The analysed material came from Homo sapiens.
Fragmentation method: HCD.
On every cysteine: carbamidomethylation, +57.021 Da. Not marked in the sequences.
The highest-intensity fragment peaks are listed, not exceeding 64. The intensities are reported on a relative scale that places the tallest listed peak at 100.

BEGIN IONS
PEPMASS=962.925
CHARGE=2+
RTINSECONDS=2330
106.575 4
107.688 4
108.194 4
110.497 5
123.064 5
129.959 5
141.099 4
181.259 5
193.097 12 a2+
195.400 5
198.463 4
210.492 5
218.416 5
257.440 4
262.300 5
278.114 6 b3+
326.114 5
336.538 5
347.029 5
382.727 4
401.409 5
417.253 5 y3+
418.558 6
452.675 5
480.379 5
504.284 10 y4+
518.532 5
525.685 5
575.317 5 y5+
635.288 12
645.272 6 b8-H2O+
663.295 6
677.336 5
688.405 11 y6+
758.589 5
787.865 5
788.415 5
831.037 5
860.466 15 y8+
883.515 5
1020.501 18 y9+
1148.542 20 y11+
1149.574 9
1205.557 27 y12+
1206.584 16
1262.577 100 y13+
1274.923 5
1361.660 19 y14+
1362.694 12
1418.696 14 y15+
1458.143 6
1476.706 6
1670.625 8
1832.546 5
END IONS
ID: GYGN(+0.98)GGGVGGGACGDLASEIR (99%)
PTMs: deamidation on N4
Chemical formula: C77H121N25O31S
Bonds covered: 12 of 20
Stretches of unproven order: G1-G3, N4-G6, G11-A12, G14-D15, E19-R21